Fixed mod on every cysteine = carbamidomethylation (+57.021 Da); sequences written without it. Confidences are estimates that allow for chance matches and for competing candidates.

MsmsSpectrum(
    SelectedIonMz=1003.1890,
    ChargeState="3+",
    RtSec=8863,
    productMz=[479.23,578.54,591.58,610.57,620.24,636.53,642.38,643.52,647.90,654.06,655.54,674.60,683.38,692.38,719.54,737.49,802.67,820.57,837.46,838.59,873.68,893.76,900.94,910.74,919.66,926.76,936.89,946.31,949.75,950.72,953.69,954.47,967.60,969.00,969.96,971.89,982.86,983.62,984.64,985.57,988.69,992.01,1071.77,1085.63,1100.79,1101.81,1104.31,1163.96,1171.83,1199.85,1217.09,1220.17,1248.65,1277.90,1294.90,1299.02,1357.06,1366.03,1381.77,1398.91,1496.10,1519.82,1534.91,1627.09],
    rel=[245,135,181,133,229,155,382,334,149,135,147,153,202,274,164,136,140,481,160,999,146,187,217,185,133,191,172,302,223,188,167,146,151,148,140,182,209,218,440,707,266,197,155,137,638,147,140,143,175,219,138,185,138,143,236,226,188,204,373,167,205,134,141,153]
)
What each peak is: y5 at 642.38; y7 +PV at 838.59; y9 +VY at 1100.79; y10 +A at 1171.83; y12 +PL at 1381.77; y13 +N at 1496.10; y22^2 at 1199.85; b6 at 610.57; b8 +VQ at 837.46; b13 at 1294.90; b14 +A at 1366.03; b16 +FN at 1627.09; y8-18 at 983.62; y8-17 at 984.64; b13-17 at 1277.90; b14-18^2 at 674.60; b8-17 or y7-18 at 820.57; y9 13C at 1101.81
Possible peptides:
  QPEAAIVQVTSGLAFNPLAVYPVYCATK: 0.90
Modified residues: only the fixed ones | Elemental formula: C138H215N33O40S | Calculated monoisotopic mass: 3006.5525 Da | Mass error: -2.4 ppm | Share of listed intensity explained: 38% | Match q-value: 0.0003 | Precursor neutral mass: 3006.545 Da

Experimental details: Derived from Bacillus subtilis subsp. subtilis str. 168. Sample details: strain: 168 trp+; material: cells; extract: trypsin digest; method: LTQ Orbitrap Elite, CID. The protease used was trypsin. The experiment used CID for fragmentation. Expect fragment mass errors of up to 0.5 m/z.